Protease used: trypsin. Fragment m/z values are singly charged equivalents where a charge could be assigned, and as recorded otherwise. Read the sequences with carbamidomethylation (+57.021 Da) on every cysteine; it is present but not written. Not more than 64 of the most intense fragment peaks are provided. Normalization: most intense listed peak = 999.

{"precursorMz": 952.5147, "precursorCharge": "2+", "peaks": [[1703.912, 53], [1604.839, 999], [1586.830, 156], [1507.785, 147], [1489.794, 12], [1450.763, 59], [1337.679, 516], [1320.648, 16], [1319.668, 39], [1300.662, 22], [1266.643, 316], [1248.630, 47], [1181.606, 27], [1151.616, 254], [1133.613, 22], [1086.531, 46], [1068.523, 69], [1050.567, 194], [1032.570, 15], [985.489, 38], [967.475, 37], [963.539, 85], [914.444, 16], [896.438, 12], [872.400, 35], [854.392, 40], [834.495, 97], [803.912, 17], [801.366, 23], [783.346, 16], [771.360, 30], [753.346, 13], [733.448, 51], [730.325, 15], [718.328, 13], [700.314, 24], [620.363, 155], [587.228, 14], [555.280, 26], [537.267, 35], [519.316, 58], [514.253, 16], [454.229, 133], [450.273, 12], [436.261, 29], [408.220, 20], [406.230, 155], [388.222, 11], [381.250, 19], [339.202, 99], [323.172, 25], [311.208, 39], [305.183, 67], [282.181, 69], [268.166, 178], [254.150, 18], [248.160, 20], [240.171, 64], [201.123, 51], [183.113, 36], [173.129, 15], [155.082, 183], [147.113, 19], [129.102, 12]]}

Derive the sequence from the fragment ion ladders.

The precursor at m/z 952.5147, charge 2+, has a neutral mass of 1903.015 Da.

Take water plus a proton (19.018) as the start and read the y series from the C-terminus:
y1 147.113: +128.095 = K
y2 248.160: +101.047 = T
y3 305.183: +57.023 = G
y4 406.230: +101.047 = T
y5 519.316: +113.086 = L/I
y6 620.363: +101.047 = T
y7 733.448: +113.085 = L/I
y8 834.495: +101.047 = T
y9 963.539: +129.044 = E
y10 1050.567: +87.028 = S
y11 1151.616: +101.049 = T
y12 1266.643: +115.027 = D
y13 1337.679: +71.036 = A
y14 1450.763: +113.084 = L/I
y15 1507.785: +57.022 = G
y16 1604.839: +97.054 = P
y17 1703.912: +99.073 = V
What is left from the last y ion to MH+: 200.11 = a gap, perhaps L/I + S, or T + V

These steps get as far as [gap 200.11]VPGLADTSETLTLTGTK, leaving the gaps open. Each L may be isoleucine.

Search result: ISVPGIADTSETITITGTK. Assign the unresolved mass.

IS weighs 200.116, for the gap of 200.11.
Calculated mass 1903.015 Da; observed 1903.015 Da.

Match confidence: 0.99
Identified fragments:
129.102	y_1-H2O
147.113	y_1
155.082	int. PG
173.129	a_2
183.113	b_2-H2O
201.123	b_2
248.160	y_2
254.150	int. VPG
268.166	int. PGI
282.181	b_3-H2O
305.183	y_3
339.202	int. PGIA
388.222	y_4-H2O
406.230	y_4
454.229	int. PGIAD
519.316	y_5
555.280	int. PGIADT
620.363	y_6
733.448	y_7
834.495	y_8
963.539	y_9
1050.567	y_10
1133.613	y_11-H2O
1151.616	y_11
1248.630	y_12-H2O
1266.643	y_12
1319.668	y_13-H2O
1320.648	y_13-NH3
1337.679	y_13
1450.763	y_14
1507.785	y_15
1586.830	y_16-H2O
1604.839	y_16
1703.912	y_17